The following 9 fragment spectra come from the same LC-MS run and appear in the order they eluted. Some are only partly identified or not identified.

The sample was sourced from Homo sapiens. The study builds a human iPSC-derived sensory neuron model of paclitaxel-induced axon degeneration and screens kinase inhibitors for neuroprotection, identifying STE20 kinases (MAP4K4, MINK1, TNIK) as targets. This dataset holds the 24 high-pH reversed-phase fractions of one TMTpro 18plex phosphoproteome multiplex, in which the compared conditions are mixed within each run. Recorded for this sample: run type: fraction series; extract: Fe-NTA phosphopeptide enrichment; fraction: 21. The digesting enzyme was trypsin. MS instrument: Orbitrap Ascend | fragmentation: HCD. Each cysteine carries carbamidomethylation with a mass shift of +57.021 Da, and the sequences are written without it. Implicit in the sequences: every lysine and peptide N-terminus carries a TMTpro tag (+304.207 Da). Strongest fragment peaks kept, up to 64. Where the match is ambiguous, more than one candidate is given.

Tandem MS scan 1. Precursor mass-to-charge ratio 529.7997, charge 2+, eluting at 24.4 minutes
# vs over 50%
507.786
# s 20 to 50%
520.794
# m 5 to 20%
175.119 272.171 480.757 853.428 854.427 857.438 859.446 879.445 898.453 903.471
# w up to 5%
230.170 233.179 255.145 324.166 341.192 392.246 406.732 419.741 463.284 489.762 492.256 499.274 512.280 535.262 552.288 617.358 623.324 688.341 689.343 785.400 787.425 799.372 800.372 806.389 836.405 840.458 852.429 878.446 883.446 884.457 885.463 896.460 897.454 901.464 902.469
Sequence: SAPGTS(-18.01)PR
P(correct): 75%
Other candidates: none of these, probability 25%
Explained peaks: 175.12 -> y1 | 272.17 -> y2 | 341.19 -> y3 | 392.25 -> b1 | 463.28 -> b2 | 617.36 -> b4 | 787.43 -> b6 | 255.15 -> y2-NH3 | 324.17 -> y3-NH3 | 520.79 -> prec-H2O^2

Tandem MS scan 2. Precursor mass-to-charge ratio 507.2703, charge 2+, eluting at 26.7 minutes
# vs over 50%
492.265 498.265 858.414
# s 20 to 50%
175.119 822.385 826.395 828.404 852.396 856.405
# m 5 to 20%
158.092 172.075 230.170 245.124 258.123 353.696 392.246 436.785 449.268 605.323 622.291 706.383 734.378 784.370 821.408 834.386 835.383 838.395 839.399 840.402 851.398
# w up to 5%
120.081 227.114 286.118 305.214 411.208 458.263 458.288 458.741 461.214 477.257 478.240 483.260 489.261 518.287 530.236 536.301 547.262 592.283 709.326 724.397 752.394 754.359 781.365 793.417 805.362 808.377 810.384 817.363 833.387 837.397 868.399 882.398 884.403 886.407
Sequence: SGSS(-18.01)FSR
P(correct): 85%
Other candidates: none of these, probability 15%
Mass error: -0.2 ppm; Share of listed intensity explained: 28%; Residues whose order the peaks leave open: none
Explained peaks: 175.12 -> y1 | 478.24 -> y4 | 622.29 -> y6 | 392.25 -> b1 | 449.27 -> b2 | 536.30 -> b3 | 605.32 -> b4 | 752.39 -> b5 | 158.09 -> y1-NH3 | 245.12 -> y2-NH3 | 461.21 -> y4-NH3 | 547.26 -> y5-H2O | 518.29 -> b3-H2O | 734.38 -> b5-H2O | 821.41 -> b6-H2O | 724.40 -> a5 | 498.27 -> prec-H2O^2 | 120.08 -> imm. F | 305.21 -> whole tag

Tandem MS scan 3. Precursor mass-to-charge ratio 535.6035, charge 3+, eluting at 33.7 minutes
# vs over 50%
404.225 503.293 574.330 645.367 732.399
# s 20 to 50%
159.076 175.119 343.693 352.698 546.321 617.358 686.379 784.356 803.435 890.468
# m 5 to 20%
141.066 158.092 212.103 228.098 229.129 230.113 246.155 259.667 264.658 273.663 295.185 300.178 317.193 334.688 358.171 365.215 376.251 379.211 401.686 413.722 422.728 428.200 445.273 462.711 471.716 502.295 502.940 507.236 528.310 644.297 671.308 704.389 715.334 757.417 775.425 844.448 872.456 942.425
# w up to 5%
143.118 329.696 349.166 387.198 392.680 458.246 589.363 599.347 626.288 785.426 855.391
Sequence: AS(+79.97)TASASAAVSAAR
P(correct): 95%
Mass error: -0.3 ppm; Share of listed intensity explained: 71%; Residues whose order the peaks leave open: S2-T3
Explained peaks: 175.12 -> y1 | 246.16 -> y2 | 317.19 -> y3 | 404.23 -> y4 | 503.29 -> y5 | 574.33 -> y6 | 645.37 -> y7 | 732.40 -> y8 | 803.44 -> y9 | 890.47 -> y10 | 376.25 -> b1 | 644.30 -> b3 | 715.33 -> b4 | 158.09 -> y1-NH3 | 229.13 -> y2-NH3 | 387.20 -> y4-NH3 | 785.43 -> y9-H2O | 872.46 -> y10-H2O | 445.27 -> b2-H3PO4 | 546.32 -> b3-H3PO4 | 626.29 -> b3-H2O | 617.36 -> b4-H3PO4 | 704.39 -> b5-H3PO4 | 784.36 -> b5-H2O | 775.43 -> b6-H3PO4 | 855.39 -> b6-H2O | 942.43 -> b7-H2O | 502.94 -> prec-H3PO4^3 | 141.07 -> int(AS-H2O) | 159.08 -> int(AS) | 212.10 -> int(ASA-H2O) | 230.11 -> int(ASA)

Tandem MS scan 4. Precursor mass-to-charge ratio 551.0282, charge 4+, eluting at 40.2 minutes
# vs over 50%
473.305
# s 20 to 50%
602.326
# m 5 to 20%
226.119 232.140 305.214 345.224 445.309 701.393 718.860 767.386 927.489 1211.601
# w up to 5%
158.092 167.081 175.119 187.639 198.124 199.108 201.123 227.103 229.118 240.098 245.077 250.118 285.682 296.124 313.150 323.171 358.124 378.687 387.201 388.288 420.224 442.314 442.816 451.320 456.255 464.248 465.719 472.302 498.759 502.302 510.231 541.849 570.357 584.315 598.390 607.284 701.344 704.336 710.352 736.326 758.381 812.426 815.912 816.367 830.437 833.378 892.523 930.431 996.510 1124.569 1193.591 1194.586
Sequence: PAPPPQSQS(+79.97)PEVEQLGR
P(correct): 95%
Mass error: -0.6 ppm; Share of listed intensity explained: 80%; Residues whose order the peaks leave open: P1-A2, P4-Q6, S7-S9, E13-Q14
Explained peaks: 175.12 -> y1 | 232.14 -> y2 | 345.22 -> y3 | 602.33 -> y5 | 701.39 -> y6 | 830.44 -> y7 | 927.49 -> y8 | 464.25 -> y8^2 | 816.37 -> y14^2 | 473.31 -> b2 | 570.36 -> b3 | 892.52 -> b6 | 158.09 -> y1-NH3 | 456.26 -> y4-NH3 | 584.32 -> y5-H2O | 812.43 -> y7-H2O | 996.51 -> y9-H3PO4 | 498.76 -> y9-H3PO4^2 | 1124.57 -> y10-H3PO4 | 1211.60 -> y11-H3PO4 | 718.86 -> y13-H3PO4^2 | 767.39 -> y14-H3PO4^2 | 815.91 -> y15-H3PO4^2 | 445.31 -> a2 | 198.12 -> int(PQ-CO) | 199.11 -> int(PE-CO) | 201.12 -> int(EV-CO) | 226.12 -> int(PQ) | 227.10 -> int(PE) | 229.12 -> int(EV) | 313.15 -> int(PQS) | 323.17 -> int(PPQ) | 420.22 -> int(PPPQ) | 305.21 -> whole tag

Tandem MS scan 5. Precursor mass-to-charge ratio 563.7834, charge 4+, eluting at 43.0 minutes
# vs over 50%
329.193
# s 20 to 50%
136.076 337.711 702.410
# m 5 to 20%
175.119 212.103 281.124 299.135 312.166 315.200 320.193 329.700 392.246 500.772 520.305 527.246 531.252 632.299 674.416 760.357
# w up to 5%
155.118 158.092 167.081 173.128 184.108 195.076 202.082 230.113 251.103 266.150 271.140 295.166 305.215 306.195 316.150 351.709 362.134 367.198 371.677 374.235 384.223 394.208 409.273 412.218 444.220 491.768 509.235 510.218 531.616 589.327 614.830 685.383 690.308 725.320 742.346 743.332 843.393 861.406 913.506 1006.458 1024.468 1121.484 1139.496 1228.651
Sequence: SQS(-18.01)LPNSLDYTQTSDPGR
P(correct): 90%
Mass error: +0.2 ppm; Share of listed intensity explained: 73%; Residues whose order the peaks leave open: P5-N6, S7-L8, P16-G17
Explained peaks: 175.12 -> y1 | 329.19 -> y3 | 444.22 -> y4 | 531.25 -> y5 | 632.30 -> y6 | 760.36 -> y7 | 861.41 -> y8 | 1024.47 -> y9 | 1139.50 -> y10 | 392.25 -> b1 | 520.31 -> b2 | 589.33 -> b3 | 702.41 -> b4 | 913.51 -> b6 | 1228.65 -> b9 | 158.09 -> y1-NH3 | 312.17 -> y3-NH3 | 742.35 -> y7-H2O | 743.33 -> y7-NH3 | 371.68 -> y7-H2O^2 | 843.39 -> y8-H2O | 1006.46 -> y9-H2O | 1121.48 -> y10-H2O | 685.38 -> b4-NH3 | 674.42 -> a4 | 184.11 -> int(PN-CO) | 202.08 -> int(NS) | 212.10 -> int(PN) | 230.11 -> int(TQ) | 281.12 -> int(PNS-H2O) | 299.14 -> int(PNS) | 316.15 -> int(SLD) | 394.21 -> int(S(-18.01)LPN) | 412.22 -> int(LPNS) | 527.25 -> int(PNSLD) | 690.31 -> int(PNSLDY) | 136.08 -> imm. Y | 305.22 -> whole tag

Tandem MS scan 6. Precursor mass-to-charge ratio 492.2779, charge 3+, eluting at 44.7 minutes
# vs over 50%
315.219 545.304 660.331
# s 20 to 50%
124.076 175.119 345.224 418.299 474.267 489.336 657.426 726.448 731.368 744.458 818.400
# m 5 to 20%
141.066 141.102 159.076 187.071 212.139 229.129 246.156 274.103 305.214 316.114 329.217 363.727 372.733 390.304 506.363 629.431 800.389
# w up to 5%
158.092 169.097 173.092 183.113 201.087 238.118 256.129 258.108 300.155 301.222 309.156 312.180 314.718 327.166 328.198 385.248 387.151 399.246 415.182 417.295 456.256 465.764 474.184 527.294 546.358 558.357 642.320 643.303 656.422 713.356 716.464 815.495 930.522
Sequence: LAS(-18.01)VSADAEVAR
P(correct): 90%
Mass error: +0.5 ppm; Share of listed intensity explained: 73%; Residues whose order the peaks leave open: none
Explained peaks: 175.12 -> y1 | 246.16 -> y2 | 345.22 -> y3 | 474.27 -> y4 | 545.30 -> y5 | 660.33 -> y6 | 731.37 -> y7 | 818.40 -> y8 | 418.30 -> b1 | 489.34 -> b2 | 558.36 -> b3 | 657.43 -> b4 | 744.46 -> b5 | 815.50 -> b6 | 930.52 -> b7 | 158.09 -> y1-NH3 | 229.13 -> y2-NH3 | 328.20 -> y3-NH3 | 456.26 -> y4-H2O | 527.29 -> y5-H2O | 642.32 -> y6-H2O | 643.30 -> y6-NH3 | 713.36 -> y7-H2O | 800.39 -> y8-H2O | 726.45 -> b5-H2O | 390.30 -> a1 | 629.43 -> a4 | 716.46 -> a5 | 141.07 -> int(AS(-18.01)) | 141.10 -> int(S(-18.01)V-CO) | 159.08 -> int(SA) | 169.10 -> int(S(-18.01)V) | 173.09 -> int(AE-CO) | 187.07 -> int(AD) | 201.09 -> int(AE) | 238.12 -> int(S(-18.01)VS-H2O) | 256.13 -> int(S(-18.01)VS) | 258.11 -> int(ADA) | 274.10 -> int(SAD) | 300.16 -> int(AEV) | 316.11 -> int(DAE) | 327.17 -> int(AS(-18.01)VS) | 387.15 -> int(ADAE) | 415.18 -> int(DAEV) | 305.21 -> whole tag

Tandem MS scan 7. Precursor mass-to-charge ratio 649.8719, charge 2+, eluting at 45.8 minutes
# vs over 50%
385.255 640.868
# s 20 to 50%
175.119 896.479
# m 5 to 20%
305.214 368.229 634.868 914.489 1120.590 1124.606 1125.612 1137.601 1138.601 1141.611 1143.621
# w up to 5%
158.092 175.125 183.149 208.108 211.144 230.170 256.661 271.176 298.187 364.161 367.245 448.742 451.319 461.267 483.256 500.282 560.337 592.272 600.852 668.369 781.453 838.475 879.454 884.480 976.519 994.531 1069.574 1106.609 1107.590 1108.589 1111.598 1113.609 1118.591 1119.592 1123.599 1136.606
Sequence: S(-18.01)SPQLDPLR
P(correct): 45%
Other candidates: SS(-18.01)PQLDPLR, probability 45%
Explained peaks, taking the likeliest candidate: 175.12 -> y1 | 385.26 -> y3 | 500.28 -> y4 | 838.48 -> y7 | 461.27 -> b2 | 914.49 -> b6 | 158.09 -> y1-NH3 | 271.18 -> y2-NH3 | 367.25 -> y3-H2O | 368.23 -> y3-NH3 | 483.26 -> y4-NH3 | 668.37 -> b4-H2O | 781.45 -> b5-H2O | 896.48 -> b6-H2O | 1106.61 -> b8-H2O | 1107.59 -> b8-NH3 | 640.87 -> prec-H2O^2 | 183.15 -> int(PL-CO) | 211.14 -> int(PL) | 305.21 -> whole tag

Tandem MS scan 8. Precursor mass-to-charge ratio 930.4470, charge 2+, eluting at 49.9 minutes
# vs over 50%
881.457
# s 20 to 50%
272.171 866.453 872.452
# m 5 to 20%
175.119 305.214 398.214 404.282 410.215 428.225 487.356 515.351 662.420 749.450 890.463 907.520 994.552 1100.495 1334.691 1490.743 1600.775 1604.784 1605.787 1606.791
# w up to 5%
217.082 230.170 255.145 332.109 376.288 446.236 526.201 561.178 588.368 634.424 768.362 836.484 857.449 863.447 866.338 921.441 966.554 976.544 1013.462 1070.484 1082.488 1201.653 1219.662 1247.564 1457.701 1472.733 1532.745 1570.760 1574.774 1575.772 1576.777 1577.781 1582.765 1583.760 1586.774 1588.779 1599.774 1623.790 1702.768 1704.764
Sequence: PLFSSASPQDSS(+79.97)PR
P(correct): 95%
Mass error: +0.4 ppm; Share of listed intensity explained: 57%; Residues whose order the peaks leave open: P1-L2, P8-Q9, S11-S12
Explained peaks: 175.12 -> y1 | 272.17 -> y2 | 526.20 -> y4 | 866.34 -> y7 | 515.35 -> b2 | 662.42 -> b3 | 749.45 -> b4 | 836.48 -> b5 | 907.52 -> b6 | 994.55 -> b7 | 1219.66 -> b9 | 1334.69 -> b10 | 255.15 -> y2-NH3 | 428.23 -> y4-H3PO4 | 768.36 -> y7-H3PO4 | 1013.46 -> y10-H3PO4 | 1100.50 -> y11-H3PO4 | 1247.56 -> y12-H3PO4 | 976.54 -> b7-H2O | 1201.65 -> b9-H2O | 1490.74 -> b12-H3PO4 | 487.36 -> a2 | 634.42 -> a3 | 966.55 -> a7 | 881.46 -> prec-H3PO4^2 | 921.44 -> prec-H2O^2 | 305.21 -> whole tag

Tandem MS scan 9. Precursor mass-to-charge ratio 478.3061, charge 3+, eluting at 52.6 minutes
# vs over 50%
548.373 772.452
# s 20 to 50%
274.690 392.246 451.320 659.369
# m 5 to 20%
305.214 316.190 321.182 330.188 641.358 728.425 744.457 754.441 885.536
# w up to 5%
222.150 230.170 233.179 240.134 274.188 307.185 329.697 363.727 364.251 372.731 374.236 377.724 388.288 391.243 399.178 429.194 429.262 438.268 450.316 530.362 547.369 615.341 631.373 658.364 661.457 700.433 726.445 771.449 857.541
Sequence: SPS(-18.01)TLLPK
P(correct): 60%
Other candidates: SPST(-18.01)LLPK, probability 25%; none of these, probability 15%
Explained peaks, taking the likeliest candidate: 451.32 -> y1 | 548.37 -> y2 | 274.69 -> y2^2 | 661.46 -> y3 | 392.25 -> b1 | 659.37 -> b4 | 772.45 -> b5 | 885.54 -> b6 | 530.36 -> y2-H2O | 641.36 -> b4-H2O | 754.44 -> b5-H2O | 364.25 -> a1 | 631.37 -> a4 | 744.46 -> a5 | 857.54 -> a6 | 305.21 -> whole tag